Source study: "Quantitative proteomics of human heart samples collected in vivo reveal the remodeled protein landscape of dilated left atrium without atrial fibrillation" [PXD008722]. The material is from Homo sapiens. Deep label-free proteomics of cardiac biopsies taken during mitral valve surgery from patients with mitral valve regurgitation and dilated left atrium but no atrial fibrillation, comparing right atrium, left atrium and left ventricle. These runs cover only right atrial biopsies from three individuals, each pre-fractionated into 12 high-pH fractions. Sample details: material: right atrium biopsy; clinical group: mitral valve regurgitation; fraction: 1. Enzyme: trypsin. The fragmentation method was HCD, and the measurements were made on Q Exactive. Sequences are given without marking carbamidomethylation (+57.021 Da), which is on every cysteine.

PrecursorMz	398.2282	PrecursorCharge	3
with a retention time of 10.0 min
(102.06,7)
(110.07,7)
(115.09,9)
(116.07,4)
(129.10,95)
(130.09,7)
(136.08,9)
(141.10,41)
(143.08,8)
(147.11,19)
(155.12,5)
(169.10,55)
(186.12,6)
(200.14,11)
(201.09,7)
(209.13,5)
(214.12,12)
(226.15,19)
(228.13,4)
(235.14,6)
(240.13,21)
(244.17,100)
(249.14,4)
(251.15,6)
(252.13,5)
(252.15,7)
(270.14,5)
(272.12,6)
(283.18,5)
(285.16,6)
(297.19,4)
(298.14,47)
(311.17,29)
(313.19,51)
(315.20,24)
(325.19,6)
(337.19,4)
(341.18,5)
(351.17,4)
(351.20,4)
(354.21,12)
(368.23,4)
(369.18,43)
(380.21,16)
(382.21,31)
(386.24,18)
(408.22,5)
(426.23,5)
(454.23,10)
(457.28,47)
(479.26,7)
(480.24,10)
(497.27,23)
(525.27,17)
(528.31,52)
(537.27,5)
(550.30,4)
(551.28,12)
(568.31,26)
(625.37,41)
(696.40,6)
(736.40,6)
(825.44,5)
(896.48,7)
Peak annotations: y1 at 147.11 | y2 at 244.17 | y3 at 315.20 | y4 at 386.24 | y5 at 457.28 | y6 at 528.31 | y7 at 625.37 | y7++ at 313.19 | y8 at 696.40 | y9 at 825.44 | y10 at 896.48 | b2 at 200.14 | b3 at 297.19 | b4 at 368.23 | b5 at 497.27 | b5++ at 249.14 | b6 at 568.31 | b8 at 736.40 | y1-H2O at 129.10 | y1-NH3 at 130.09 | y2-H2O at 226.15 | b4-NH3 at 351.20 | b5-H2O at 479.26 | b5-NH3 at 480.24 | b5-H2O++ at 240.13 | b6-H2O at 550.30 | b6-NH3 at 551.28 | int(AA-CO) at 115.09 | int(PA-CO) at 141.10 | int(AA) at 143.08 | int(PA) at 169.10 | int(AE) at 201.09 | int(AAA) at 214.12 | int(AEA) at 272.12 | int(AAAA) at 285.16 | int(PAE) at 298.14 | int(APAA) at 311.17 | int(PAEA) at 369.18 | int(PAAAA) at 382.21 | int(KPAE) at 426.23 | int(PAEAPA) at 537.27 | imm E at 102.06
Call: AKPAEAPAAAAPK (99%)
Monoisotopic mass: 1191.6612 Da | Residues whose order the peaks leave open: A1-K2